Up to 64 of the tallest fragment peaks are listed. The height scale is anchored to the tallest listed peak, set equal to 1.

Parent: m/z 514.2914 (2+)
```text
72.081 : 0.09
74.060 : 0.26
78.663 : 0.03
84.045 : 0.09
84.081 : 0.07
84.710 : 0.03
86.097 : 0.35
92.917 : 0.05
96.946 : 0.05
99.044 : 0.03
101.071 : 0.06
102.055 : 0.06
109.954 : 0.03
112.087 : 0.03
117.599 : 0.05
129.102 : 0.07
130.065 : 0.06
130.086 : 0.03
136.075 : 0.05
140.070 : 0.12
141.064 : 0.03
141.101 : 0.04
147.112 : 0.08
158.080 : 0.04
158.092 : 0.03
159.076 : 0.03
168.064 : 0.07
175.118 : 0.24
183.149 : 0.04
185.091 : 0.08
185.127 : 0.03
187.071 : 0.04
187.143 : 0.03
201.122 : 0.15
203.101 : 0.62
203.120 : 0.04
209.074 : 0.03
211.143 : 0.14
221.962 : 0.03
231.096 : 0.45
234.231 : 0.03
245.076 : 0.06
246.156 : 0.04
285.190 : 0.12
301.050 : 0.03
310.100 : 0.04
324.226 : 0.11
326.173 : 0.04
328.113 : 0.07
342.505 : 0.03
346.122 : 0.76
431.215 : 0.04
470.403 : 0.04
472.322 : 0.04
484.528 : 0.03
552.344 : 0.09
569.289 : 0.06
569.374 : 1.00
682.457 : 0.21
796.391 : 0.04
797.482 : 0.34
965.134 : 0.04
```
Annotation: 74.060 (a1), 84.045 (immonium E-H2O), 86.097 (immonium L/I), 102.055 (immonium E), 112.087 (immonium R-NH3), 158.092 (y1-NH3), 175.118 (y1), 183.149 (int. IP-CO), 185.127 (int. IA), 203.101 (a2), 211.143 (int. IP), 231.096 (b2), 245.076 (int. ED), 246.156 (y2), 285.190 (y5^2), 324.226 (int. IPL), 328.113 (b3-H2O), 346.122 (b3), 472.322 (y4), 552.344 (y5-NH3), 569.374 (y5), 682.457 (y6), 797.482 (y7)
Shortlist:
  TEDIPLIAR (prob. 99%)
Monoisotopic mass: 1026.5710 Da | Precursor error: -2.6 ppm | Explained intensity: 73% | Bonds covered: 6 of 8 | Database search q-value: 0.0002 | Protein match: Sigma54 dependent transcriptional regulator (NITMOv2_4539, A0A0K2GIZ2) | Protein positions: 329-337 | Measured neutral mass: 1026.568 Da

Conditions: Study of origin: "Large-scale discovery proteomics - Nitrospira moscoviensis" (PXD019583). The sample was taken from Nitrospira moscoviensis. Sample details: run type: fraction series; strain: M-1; genome: NZ_CP011801.1; material: cells; medium: NOB mineral salts medium with nitrite; setting: membrane bioreactor, steady state; extract: soluble protein fraction, high pH reversed-phase fractionated; fraction: high pH fraction 2. Cleavage enzyme: trypsin. The experiment used Q Exactive as its mass spectrometer.